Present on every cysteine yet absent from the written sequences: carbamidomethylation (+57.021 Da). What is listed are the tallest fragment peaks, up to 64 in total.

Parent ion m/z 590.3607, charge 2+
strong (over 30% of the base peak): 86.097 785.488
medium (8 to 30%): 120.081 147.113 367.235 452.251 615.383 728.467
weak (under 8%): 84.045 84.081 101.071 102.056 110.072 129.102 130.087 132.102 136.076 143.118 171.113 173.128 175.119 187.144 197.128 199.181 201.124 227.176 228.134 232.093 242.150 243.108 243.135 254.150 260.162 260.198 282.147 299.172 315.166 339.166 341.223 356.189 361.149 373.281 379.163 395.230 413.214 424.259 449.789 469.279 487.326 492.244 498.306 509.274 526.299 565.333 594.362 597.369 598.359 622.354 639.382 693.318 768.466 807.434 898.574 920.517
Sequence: [Glu->pyro-Glu]-EGLLGLQNLLK
Probability: 0.75
Observed mass: 1178.707 Da
Annotation: 147.113 [y1+], 260.198 [y2+], 373.281 [y3+], 487.326 [y4+], 615.383 [y5+], 728.467 [y6+], 785.488 [y7+], 898.574 [y8+], 449.789 [y8++], 282.147 [b3+], 395.230 [b4+], 452.251 [b5+], 565.333 [b6+], 807.434 [b8+], 920.517 [b9+], 129.102 [y1-H2O+], 130.087 [y1-NH3+], 598.359 [y5-NH3+], 768.466 [y7-NH3+], 84.045 [a1+], 254.150 [a3+], 367.235 [a4+], 424.259 [a5+], 143.118 [internal GL-CO], 171.113 [internal GL], 199.181 [internal LL-CO], 227.176 [internal LL], 228.134 [internal NL], 242.150 [internal LQ], 243.108 [internal QN], 299.172 [internal GLQ], 413.214 [internal GLQN], 469.279 [internal LQNL], 84.081 [immonium K-NH3], 86.097 [immonium L/I], 101.071 [immonium Q], 102.056 [immonium E]

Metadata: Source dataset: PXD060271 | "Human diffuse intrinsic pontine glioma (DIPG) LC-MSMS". The origin of the sample is Homo sapiens. Digestion enzyme: trypsin. Spectra were acquired by HCD fragmentation; the instrument was Q Exactive HF.